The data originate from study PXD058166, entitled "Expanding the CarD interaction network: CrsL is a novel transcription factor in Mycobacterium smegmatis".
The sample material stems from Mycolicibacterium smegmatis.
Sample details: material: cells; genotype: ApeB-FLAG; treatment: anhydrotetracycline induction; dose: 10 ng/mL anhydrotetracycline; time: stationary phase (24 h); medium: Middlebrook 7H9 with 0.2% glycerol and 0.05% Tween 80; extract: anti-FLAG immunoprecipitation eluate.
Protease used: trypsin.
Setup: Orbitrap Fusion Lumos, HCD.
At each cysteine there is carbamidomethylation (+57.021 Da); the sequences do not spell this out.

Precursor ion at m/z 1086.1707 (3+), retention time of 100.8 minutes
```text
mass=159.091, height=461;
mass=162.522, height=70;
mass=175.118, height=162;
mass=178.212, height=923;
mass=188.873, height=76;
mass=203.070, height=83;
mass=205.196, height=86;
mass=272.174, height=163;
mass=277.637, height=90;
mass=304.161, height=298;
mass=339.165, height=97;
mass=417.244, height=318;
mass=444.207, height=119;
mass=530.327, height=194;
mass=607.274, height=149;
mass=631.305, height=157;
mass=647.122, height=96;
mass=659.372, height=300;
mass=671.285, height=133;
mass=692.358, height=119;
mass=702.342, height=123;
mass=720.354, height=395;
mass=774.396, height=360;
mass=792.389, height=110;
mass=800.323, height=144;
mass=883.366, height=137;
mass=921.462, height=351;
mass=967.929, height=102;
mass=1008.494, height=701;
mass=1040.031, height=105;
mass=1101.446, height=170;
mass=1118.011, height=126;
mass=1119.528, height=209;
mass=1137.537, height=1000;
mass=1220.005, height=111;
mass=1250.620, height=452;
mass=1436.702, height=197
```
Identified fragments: 175.118 is y1 +R, 304.161 is y2 +E, 417.244 is y3 +L, 530.327 is y4 +L, 659.372 is y5 +E, 774.396 is y6 +D, 921.462 is y7 +F, 1008.494 is y8 +S, 1137.537 is y9 +E, 1250.620 is y10 +L, 1436.702 is y11 +W, 444.207 is b5, 607.274 is b6 +Y, 720.354 is b7 +L, 1119.528 is y9-18, 339.165 is b4-18, 702.342 is b7-18, 692.358 is a7, 671.285 is int. PDIDTE, 159.091 is Imm-W
Possible sequences:
1) EGVASYLPDIDTEETAEWLESFDELLER (0.99)
Mods: none
Theoretical neutral mass: 3255.4983 Da